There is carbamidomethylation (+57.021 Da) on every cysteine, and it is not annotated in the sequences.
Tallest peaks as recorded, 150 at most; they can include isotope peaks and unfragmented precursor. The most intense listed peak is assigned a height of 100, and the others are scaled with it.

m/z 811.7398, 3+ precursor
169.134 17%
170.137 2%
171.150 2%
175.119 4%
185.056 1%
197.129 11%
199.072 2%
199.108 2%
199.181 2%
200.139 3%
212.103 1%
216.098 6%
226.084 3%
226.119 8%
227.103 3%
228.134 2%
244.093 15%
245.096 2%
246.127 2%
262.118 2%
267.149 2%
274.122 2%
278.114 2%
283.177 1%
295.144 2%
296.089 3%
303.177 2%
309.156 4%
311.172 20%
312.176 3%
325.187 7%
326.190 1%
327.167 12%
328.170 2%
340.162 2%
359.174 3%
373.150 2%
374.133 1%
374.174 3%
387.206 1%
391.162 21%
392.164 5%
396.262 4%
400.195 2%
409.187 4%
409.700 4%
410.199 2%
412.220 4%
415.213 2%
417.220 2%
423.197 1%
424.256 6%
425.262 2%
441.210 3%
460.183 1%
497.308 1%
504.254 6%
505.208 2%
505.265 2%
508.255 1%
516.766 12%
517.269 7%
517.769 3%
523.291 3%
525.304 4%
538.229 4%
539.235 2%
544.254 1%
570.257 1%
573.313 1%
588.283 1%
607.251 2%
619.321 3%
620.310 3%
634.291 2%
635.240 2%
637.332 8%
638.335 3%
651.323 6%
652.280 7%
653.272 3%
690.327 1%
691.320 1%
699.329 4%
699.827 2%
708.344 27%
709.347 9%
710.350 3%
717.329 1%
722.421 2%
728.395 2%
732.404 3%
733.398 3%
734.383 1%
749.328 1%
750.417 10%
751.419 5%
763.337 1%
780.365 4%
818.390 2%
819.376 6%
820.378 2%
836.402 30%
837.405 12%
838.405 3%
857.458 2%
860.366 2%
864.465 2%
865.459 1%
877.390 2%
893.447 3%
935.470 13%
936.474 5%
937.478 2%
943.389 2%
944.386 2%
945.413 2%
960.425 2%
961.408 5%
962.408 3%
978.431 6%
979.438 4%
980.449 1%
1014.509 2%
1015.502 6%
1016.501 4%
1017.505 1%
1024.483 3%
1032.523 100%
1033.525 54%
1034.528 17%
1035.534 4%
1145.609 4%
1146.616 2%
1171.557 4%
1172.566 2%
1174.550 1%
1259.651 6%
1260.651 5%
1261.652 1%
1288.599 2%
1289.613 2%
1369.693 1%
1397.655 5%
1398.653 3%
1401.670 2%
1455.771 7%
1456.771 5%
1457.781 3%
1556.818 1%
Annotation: 169.13 (internal PV-CO), 170.14 (internal PV-CO 13C), 175.12 (y1+), 197.13 (internal PV), 199.11 (internal TP), 200.14 (internal NI-CO), 212.10 (internal NP), 216.10 (a2+), 226.08 (b2-H2O+), 226.12 (internal PQ), 228.13 (internal NI), 244.09 (b2+), 245.10 (b2+ 13C), 262.12 (internal FN), 267.15 (internal FF-CO), 295.14 (internal FF), 303.18 (y3+), 309.16 (internal PQT-H2O), 311.17 (internal PVN), 312.18 (internal PVN 13C), 325.19 (internal NIP), 326.19 (internal NIP 13C), 327.17 (internal PQT), 328.17 (internal PQT 13C), 340.16 (internal NPQ), 359.17 (internal FNP), 373.15 (b3-H2O+), 374.13 (b3-NH3+), 391.16 (b3+), 392.16 (b3+ 13C), 400.20 (y4-NH3+), 409.19 (internal FFN), 409.70 (y8-H2O++), 410.20 (y8-H2O++ 13C), 412.22 (internal TPVN), 417.22 (y4+), 424.26 (internal PVNI), 425.26 (internal PVNI 13C), 441.21 (internal NPQT), 504.25 (y5+), 508.26 (y10-NH3++), 516.77 (y10++), 517.27 (y10++ 13C), 517.77 (y10++ 13C2), 523.29 (internal PQTPV), 538.23 (b4+), 539.24 (b4+ 13C), 573.31 (y11++), 634.29 (y6-NH3+), 637.33 (internal PQTPVN), 638.34 (internal PQTPVN 13C), 651.32 (y6+), 690.33 (y7-H2O+), 691.32 (y7-NH3+), 708.34 (y7+), 709.35 (y7+ 13C), 710.35 (y7+ 13C2), 728.40 (y14++), 749.33 (b6+), 818.39 (y8-H2O+), 819.38 (y8-NH3+), 820.38 (y8-NH3+ 13C), 836.40 (y8+), 837.41 (y8+ 13C), 838.41 (y8+ 13C2), 860.37 (b7-NH3+), 877.39 (b7+), 935.47 (y9+), 936.47 (y9+ 13C), 937.48 (y9+ 13C2), 960.43 (b8-H2O+), 961.41 (b8-NH3+), 962.41 (b8-NH3+ 13C), 978.43 (b8+), 979.44 (b8+ 13C), 980.45 (b8+ 13C2), 1014.51 (y10-H2O+), 1015.50 (y10-NH3+), 1016.50 (y10-NH3+ 13C), 1017.51 (y10-NH3+ 13C2), 1032.52 (y10+), 1033.53 (y10+ 13C), 1034.53 (y10+ 13C2), 1035.53 (y10+ 13C3), 1145.61 (y11+), 1146.62 (y11+ 13C), 1174.55 (b10+), 1259.65 (y12+), 1260.65 (y12+ 13C), 1261.65 (y12+ 13C2), 1288.60 (b11+), 1401.67 (b12+), 1455.77 (y14+), 1456.77 (y14+ 13C), 1457.78 (y14+ 13C2), 1556.82 (y15+)
Rank 1: NEFFNPQTPVNIPVQGFSNGAR - very strong, 99%
PTMs: none; Formula: C109H161N31O33; Theoretical neutral mass: 2432.1873 Da; Error: +4.2 ppm; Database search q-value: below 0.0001; Order not shown by the fragments: N1-E2, N5-P6, P9-V10, G20-A21
Apparently also in the isolation window: IIPEFMIQGGDFTR, 2+, precursor 812.42. Ions: 780.37 (y7+), 893.45 (y8+), 1024.48 (y9+), 1171.56 (y10+), 1397.66 (y12+)

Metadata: Proteolysis was carried out with trypsin. Fragmentation = HCD.